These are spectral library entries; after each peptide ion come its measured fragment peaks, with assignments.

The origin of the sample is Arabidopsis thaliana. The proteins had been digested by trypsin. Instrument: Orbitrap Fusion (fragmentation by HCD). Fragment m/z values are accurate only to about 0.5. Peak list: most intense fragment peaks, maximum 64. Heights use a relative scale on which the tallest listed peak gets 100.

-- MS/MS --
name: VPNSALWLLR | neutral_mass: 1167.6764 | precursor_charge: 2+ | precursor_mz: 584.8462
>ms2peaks
[110.06,21.0]
[128.98,7.1]
[129.95,6.7]
[166.92,8.8]
[168.94,16.2] a2
[171.03,7.4]
[175.02,26.0] y1
[183.10,11.7]
[184.04,12.1]
[195.00,7.5]
[196.99,14.6] b2
[211.14,8.9]
[212.09,30.6]
[244.98,7.7]
[271.03,7.9] y2-NH3
[288.15,7.8] y2
[299.09,13.6]
[300.17,8.7]
[307.01,6.7]
[325.03,11.6]
[352.22,6.5]
[353.12,12.6]
[370.11,15.4] a4
[371.15,7.1]
[372.21,6.6]
[383.96,7.0]
[401.22,24.8] y3
[407.02,7.3]
[409.37,7.9]
[413.35,7.1]
[433.13,9.4]
[438.33,7.8]
[440.34,7.1]
[448.19,8.4]
[451.11,7.2] b5-H2O
[455.01,7.8]
[466.04,9.7]
[469.48,8.4]
[474.11,12.1]
[479.08,8.5]
[483.11,9.1]
[491.03,12.1]
[492.15,9.1]
[497.08,7.3]
[506.42,8.4]
[513.99,7.3]
[526.26,11.2] y9-H2O²⁺
[526.97,13.7]
[535.16,20.7] y9²⁺
[566.55,7.9]
[567.08,9.8]
[587.26,55.6] y4
[602.78,17.5]
[652.48,9.4]
[676.61,7.4]
[700.36,31.7] y5
[701.43,6.9] y5 13C
[771.41,22.5] y6
[858.43,59.4] y7
[859.36,7.8] y7 13C
[955.57,9.7]
[972.62,100.0] y8
[1069.54,19.6] y9
[1070.08,7.1]
Probability correct: 0.99